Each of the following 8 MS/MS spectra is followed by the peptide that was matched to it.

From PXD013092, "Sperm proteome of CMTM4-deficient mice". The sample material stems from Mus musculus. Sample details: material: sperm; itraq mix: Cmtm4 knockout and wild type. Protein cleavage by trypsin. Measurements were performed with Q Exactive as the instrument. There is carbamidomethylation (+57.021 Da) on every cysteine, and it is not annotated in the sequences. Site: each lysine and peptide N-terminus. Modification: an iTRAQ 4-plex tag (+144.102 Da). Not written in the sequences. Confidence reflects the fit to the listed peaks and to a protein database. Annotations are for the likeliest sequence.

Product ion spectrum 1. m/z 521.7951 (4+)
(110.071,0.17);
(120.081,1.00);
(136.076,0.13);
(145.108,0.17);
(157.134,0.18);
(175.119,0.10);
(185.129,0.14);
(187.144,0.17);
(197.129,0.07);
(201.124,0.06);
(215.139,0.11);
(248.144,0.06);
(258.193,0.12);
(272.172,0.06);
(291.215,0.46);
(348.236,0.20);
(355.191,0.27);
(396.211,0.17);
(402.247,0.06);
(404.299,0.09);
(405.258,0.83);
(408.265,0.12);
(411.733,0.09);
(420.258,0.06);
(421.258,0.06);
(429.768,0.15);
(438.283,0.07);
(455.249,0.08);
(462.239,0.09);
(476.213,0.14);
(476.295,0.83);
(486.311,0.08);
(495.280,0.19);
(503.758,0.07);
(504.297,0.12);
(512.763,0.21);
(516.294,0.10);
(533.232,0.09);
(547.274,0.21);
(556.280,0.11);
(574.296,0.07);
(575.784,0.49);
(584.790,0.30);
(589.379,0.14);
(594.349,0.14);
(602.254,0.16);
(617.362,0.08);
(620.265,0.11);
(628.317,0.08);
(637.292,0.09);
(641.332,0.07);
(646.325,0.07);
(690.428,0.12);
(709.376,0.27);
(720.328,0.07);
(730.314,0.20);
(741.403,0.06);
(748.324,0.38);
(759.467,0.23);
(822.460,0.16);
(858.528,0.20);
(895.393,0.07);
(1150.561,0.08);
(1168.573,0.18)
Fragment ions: {"291.215": "y_1", "348.236": "y_2", "405.258": "y_3", "476.295": "y_4", "589.379": "y_5", "690.428": "y_6", "396.211": "b_2", "495.280": "b_3", "248.144": "b_3 2+", "594.349": "b_4", "709.376": "b_5", "355.191": "b_5 2+", "822.460": "b_6", "411.733": "b_6 2+", "455.249": "b_7 2+", "512.763": "b_8 2+", "556.280": "b_9 2+", "1168.573": "b_10", "584.790": "b_10 2+", "641.332": "b_11 2+", "503.758": "b_8-H2O 2+", "547.274": "b_9-H2O 2+", "1150.561": "b_10-H2O", "575.784": "b_10-H2O 2+", "157.134": "internal IA-CO", "185.129": "internal IA", "187.144": "internal IT-CO", "197.129": "internal IT-H2O", "201.124": "internal IS", "215.139": "internal IT", "110.071": "imm(H)", "145.108": "whole tag"}
Leading candidate: NHVVDISDSGLITIAGGK
Conf.: 0.99
Alternative assignments: none
Calculated monoisotopic mass: 2083.1517 Da; Matched intensity: 60%; Cleavages seen: 16 of 17; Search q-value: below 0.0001; Residues whose order the peaks leave open: N1-H2

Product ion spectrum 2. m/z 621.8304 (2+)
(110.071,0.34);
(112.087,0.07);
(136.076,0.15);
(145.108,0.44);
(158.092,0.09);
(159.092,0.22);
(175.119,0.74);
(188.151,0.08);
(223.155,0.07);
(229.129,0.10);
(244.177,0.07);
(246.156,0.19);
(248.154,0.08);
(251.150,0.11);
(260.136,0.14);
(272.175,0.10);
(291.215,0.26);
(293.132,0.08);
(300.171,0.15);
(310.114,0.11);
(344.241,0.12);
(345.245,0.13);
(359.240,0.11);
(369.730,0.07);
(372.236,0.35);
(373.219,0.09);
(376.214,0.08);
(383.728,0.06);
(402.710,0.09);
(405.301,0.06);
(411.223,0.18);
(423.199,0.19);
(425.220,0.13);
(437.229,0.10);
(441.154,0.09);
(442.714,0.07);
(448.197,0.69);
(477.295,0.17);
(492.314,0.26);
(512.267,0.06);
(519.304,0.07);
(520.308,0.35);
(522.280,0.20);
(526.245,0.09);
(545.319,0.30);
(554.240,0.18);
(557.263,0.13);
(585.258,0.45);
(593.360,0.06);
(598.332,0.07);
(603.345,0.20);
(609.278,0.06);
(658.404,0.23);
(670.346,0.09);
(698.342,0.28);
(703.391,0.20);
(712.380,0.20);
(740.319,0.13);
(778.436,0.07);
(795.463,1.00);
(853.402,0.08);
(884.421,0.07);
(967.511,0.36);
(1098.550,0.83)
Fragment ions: {"175.119": "y_1", "246.156": "y_2", "359.240": "y_3", "545.319": "y_4", "658.404": "y_5", "795.463": "y_6", "967.511": "y_8", "448.197": "b_3", "585.258": "b_4", "293.132": "b_4 2+", "698.342": "b_5", "884.421": "b_6", "442.714": "b_6 2+", "158.092": "y_1-NH3", "229.129": "y_2-NH3", "778.436": "y_6-NH3", "248.154": "a_1", "557.263": "a_4", "670.346": "a_5", "223.155": "internal HL-CO", "251.150": "internal HL", "272.175": "internal LW-CO", "300.171": "internal LW", "310.114": "internal GDH", "423.199": "internal GDHL", "437.229": "internal HLW", "110.071": "imm(H)", "112.087": "imm(R-NH3)", "159.092": "imm(W)", "145.108": "whole tag"}
Leading candidate: MGDHLWIAR
Conf.: 0.99
Alternative assignments: none
Calculated monoisotopic mass: 1241.6461 Da; Matched intensity: 57%; Cleavages seen: 7 of 8; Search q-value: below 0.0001; Residues whose order the peaks leave open: G2-D3

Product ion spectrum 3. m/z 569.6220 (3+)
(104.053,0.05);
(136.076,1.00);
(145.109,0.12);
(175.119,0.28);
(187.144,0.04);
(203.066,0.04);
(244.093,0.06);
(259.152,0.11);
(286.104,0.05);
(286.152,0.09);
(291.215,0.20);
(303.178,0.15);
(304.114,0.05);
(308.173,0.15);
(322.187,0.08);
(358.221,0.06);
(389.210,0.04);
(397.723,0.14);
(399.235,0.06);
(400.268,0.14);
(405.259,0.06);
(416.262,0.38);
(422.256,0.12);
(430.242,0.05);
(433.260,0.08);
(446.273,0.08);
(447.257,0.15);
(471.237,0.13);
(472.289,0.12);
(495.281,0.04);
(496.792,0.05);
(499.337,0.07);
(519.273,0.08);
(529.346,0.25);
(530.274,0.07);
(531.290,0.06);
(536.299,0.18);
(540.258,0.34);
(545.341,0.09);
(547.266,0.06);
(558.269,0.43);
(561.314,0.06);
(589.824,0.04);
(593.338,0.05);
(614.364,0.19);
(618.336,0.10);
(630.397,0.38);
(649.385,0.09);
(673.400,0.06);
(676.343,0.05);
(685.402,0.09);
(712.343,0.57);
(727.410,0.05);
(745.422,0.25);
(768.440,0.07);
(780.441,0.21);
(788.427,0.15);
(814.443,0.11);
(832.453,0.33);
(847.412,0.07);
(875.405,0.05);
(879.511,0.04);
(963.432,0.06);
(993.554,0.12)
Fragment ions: {"175.119": "y_1", "303.178": "y_2", "416.262": "y_3", "529.346": "y_4", "630.397": "y_5", "745.422": "y_6", "832.453": "y_7", "308.173": "b_1", "471.237": "b_2", "558.269": "b_3", "712.343": "b_5", "875.405": "b_6", "286.152": "y_2-NH3", "399.235": "y_3-NH3", "727.410": "y_6-H2O", "814.443": "y_7-H2O", "540.258": "b_3-H2O", "530.274": "a_3", "847.412": "a_6", "203.066": "internal SD", "286.104": "internal SDT-H2O", "304.114": "internal SDT", "136.076": "imm(Y)", "145.109": "whole tag"}
Leading candidate: YYSPGYSDTLLQR
Conf.: 0.99
Alternative assignments: none
Calculated monoisotopic mass: 1705.8433 Da; Matched intensity: 60%; Cleavages seen: 11 of 12; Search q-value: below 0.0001; Residues whose order the peaks leave open: P4-G5

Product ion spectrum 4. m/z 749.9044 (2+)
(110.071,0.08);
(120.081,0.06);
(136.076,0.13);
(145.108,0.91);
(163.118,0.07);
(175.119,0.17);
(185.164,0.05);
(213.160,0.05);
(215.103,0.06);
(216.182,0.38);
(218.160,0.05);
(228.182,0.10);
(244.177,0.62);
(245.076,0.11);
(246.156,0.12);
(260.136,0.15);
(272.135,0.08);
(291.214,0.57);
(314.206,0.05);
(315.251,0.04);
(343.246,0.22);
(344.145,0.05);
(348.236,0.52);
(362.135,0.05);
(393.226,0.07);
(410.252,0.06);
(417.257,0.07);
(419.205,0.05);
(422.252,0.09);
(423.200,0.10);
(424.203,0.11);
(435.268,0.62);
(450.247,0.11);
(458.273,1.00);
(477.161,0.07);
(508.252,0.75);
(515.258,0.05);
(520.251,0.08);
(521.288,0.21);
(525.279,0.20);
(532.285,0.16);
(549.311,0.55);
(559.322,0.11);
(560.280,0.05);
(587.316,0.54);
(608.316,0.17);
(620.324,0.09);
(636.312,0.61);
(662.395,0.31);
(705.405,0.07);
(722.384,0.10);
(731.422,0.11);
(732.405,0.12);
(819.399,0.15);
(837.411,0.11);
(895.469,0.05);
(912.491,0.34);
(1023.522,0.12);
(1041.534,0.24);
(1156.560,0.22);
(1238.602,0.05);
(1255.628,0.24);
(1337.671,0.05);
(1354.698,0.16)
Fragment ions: {"291.214": "y_1", "348.236": "y_2", "435.268": "y_3", "549.311": "y_4", "662.395": "y_5", "912.491": "y_7", "1041.534": "y_8", "1156.560": "y_9", "1255.628": "y_10", "244.177": "b_1", "343.246": "b_2", "458.273": "b_3", "587.316": "b_4", "837.411": "b_6", "417.257": "y_3-H2O", "532.285": "y_4-NH3", "731.422": "y_6-H2O", "732.405": "y_6-NH3", "895.469": "y_7-NH3", "1023.522": "y_8-H2O", "1238.602": "y_10-NH3", "819.399": "b_6-H2O", "216.182": "a_1", "315.251": "a_2", "559.322": "a_4", "215.103": "internal VD", "245.076": "internal DE", "344.145": "internal VDE", "136.076": "imm(Y)", "145.108": "whole tag"}
Leading candidate: VVDEYSLNSGK
Conf.: 0.99
Alternative assignments: none
Calculated monoisotopic mass: 1497.7919 Da; Matched intensity: 67%; Cleavages seen: 9 of 10; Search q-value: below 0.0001; Residues whose order the peaks leave open: Y5-S6

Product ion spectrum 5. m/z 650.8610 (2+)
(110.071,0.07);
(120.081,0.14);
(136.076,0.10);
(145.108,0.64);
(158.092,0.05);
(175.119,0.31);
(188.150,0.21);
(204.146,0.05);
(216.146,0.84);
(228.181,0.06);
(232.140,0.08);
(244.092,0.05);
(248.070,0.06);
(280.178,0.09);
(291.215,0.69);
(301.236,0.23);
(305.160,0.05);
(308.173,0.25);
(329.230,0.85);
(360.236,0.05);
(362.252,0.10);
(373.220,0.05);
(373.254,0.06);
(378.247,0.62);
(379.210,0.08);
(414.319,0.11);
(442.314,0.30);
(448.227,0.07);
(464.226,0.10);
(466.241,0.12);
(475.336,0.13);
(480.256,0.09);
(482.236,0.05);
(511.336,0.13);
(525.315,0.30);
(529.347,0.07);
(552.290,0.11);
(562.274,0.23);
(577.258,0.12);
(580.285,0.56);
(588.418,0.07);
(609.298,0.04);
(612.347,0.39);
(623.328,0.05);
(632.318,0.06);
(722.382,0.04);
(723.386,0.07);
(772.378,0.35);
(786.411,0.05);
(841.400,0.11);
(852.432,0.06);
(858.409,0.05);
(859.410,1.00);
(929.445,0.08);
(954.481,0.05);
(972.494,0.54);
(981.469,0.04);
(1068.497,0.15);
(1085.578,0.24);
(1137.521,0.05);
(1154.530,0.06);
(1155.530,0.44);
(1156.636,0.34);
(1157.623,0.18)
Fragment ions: {"291.215": "y_1", "378.247": "y_2", "525.315": "y_3", "612.347": "y_4", "772.378": "y_5", "859.410": "y_6", "972.494": "y_7", "1085.578": "y_8", "216.146": "b_1", "329.230": "b_2", "442.314": "b_3", "529.347": "b_4", "360.236": "y_2-H2O", "841.400": "y_6-H2O", "954.481": "y_7-H2O", "511.336": "b_4-H2O", "188.150": "a_1", "301.236": "a_2", "414.319": "a_3", "248.070": "internal SC", "120.081": "imm(F)", "145.108": "whole tag"}
Leading candidate: AIISCSFSK
Conf.: 0.99
Alternative assignments: none
Calculated monoisotopic mass: 1299.7100 Da; Matched intensity: 62%; Cleavages seen: 8 of 8; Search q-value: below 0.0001; Residues whose order the peaks leave open: none

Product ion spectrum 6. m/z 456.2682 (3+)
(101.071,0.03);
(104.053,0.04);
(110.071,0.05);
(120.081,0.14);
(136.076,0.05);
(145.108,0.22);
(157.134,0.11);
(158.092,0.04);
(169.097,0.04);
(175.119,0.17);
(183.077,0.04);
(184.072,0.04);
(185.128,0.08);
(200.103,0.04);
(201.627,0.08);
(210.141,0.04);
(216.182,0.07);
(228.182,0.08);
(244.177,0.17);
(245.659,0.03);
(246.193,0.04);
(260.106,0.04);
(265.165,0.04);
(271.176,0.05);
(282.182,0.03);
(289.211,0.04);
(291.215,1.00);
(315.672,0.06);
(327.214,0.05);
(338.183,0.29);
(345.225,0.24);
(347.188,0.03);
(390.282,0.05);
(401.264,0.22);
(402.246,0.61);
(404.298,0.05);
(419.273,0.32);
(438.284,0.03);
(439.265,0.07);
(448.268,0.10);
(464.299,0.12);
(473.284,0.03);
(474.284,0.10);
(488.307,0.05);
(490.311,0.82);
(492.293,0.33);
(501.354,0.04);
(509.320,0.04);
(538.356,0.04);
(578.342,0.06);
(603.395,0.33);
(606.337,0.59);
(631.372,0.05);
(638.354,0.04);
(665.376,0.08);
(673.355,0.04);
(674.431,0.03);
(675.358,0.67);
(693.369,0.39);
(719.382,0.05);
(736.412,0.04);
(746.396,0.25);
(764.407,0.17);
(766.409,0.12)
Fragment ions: {"291.215": "y_1", "419.273": "y_2", "210.141": "y_2 2+", "490.311": "y_3", "245.659": "y_3 2+", "603.395": "y_4", "674.431": "y_5", "244.177": "b_1", "345.225": "b_2", "492.293": "b_3", "606.337": "b_4", "693.369": "b_5", "764.407": "b_6", "401.264": "y_2-H2O", "402.246": "y_2-NH3", "201.627": "y_2-NH3 2+", "473.284": "y_3-NH3", "327.214": "b_2-H2O", "474.284": "b_3-H2O", "675.358": "b_5-H2O", "746.396": "b_6-H2O", "216.182": "a_1", "464.299": "a_3", "578.342": "a_4", "665.376": "a_5", "736.412": "a_6", "157.134": "internal AL-CO", "185.128": "internal AL", "200.103": "internal AQ", "101.071": "imm(Q)", "120.081": "imm(F)", "145.108": "whole tag"}
Leading candidate: VTFNSALAQK
Conf.: 0.99
Alternative assignments: none
Calculated monoisotopic mass: 1365.7860 Da; Matched intensity: 79%; Cleavages seen: 9 of 9; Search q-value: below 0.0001; Residues whose order the peaks leave open: none

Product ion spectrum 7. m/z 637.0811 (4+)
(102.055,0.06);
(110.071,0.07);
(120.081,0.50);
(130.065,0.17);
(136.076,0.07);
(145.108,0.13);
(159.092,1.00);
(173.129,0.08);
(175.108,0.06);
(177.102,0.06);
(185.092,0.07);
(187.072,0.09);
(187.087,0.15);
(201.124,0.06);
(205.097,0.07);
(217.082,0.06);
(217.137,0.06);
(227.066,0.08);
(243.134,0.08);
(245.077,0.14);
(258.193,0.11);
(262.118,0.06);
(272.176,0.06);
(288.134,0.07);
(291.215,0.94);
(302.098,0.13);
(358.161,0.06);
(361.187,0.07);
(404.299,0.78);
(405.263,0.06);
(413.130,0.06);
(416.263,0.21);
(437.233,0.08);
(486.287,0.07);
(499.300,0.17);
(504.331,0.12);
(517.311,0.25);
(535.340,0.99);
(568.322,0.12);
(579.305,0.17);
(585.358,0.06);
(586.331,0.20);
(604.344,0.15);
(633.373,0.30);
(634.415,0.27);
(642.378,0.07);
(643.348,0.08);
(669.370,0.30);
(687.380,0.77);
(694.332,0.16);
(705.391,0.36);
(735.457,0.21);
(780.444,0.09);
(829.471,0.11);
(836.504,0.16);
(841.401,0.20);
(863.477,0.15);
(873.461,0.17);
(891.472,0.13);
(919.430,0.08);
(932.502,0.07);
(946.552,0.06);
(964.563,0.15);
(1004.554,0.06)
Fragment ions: {"291.215": "y_1", "404.299": "y_2", "535.340": "y_3", "634.415": "y_4", "735.457": "y_5", "836.504": "y_6", "964.563": "y_8", "258.193": "b_1", "416.263": "b_3", "517.311": "b_4", "604.344": "b_5", "705.391": "b_6", "891.472": "b_7", "1004.554": "b_8", "946.552": "y_8-H2O", "499.300": "b_4-H2O", "586.331": "b_5-H2O", "687.380": "b_6-H2O", "873.461": "b_7-H2O", "863.477": "a_7", "173.129": "internal TV-CO", "177.102": "internal GF-CO", "187.072": "internal EG", "201.124": "internal TV", "205.097": "internal GF", "217.082": "internal ED-CO", "227.066": "internal ED-H2O", "243.134": "internal LE", "245.077": "internal ED", "262.118": "internal GFG", "288.134": "internal TW", "302.098": "internal DEG", "358.161": "internal LED", "102.055": "imm(E)", "120.081": "imm(F)", "159.092": "imm(W)", "145.108": "whole tag"}
Leading candidate: LSATSTWLEDEGFGATTVMLK
Conf.: 0.99
Alternative assignments: none
Calculated monoisotopic mass: 2544.3025 Da; Matched intensity: 75%; Cleavages seen: 14 of 20; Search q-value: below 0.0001; Residues whose order the peaks leave open: S2-A3, E9-F13, G14-A15

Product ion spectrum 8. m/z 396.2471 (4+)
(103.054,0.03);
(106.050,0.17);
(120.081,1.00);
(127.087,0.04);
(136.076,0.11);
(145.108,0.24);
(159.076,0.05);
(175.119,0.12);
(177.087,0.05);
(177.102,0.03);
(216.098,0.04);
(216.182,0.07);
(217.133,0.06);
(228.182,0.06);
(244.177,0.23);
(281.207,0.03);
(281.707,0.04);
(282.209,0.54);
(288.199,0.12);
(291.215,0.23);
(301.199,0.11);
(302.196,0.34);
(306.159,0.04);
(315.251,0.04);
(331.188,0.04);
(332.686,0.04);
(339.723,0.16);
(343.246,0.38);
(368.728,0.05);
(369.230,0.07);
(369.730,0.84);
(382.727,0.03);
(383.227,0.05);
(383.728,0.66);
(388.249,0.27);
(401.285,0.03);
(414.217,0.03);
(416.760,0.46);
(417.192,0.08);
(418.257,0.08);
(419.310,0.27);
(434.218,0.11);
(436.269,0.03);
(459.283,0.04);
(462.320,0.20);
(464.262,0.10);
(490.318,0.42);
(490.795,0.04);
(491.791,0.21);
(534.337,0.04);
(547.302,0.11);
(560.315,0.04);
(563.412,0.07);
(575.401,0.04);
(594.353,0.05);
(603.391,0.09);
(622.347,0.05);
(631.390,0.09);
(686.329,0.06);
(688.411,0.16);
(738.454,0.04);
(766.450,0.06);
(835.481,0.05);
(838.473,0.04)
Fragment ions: {"291.215": "y_1", "563.412": "y_2", "282.209": "y_2 2+", "339.723": "y_3 2+", "388.249": "y_4 2+", "416.760": "y_5 2+", "244.177": "b_1", "343.246": "b_2", "490.318": "b_3", "216.182": "a_1", "315.251": "a_2", "462.320": "a_3", "120.081": "imm(F)", "145.108": "whole tag"}
Leading candidate: VVFIFGPDKK
Conf.: 0.99
Alternative assignments: none
Calculated monoisotopic mass: 1580.9656 Da; Matched intensity: 45%; Cleavages seen: 8 of 9; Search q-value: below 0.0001; Residues whose order the peaks leave open: I4-F5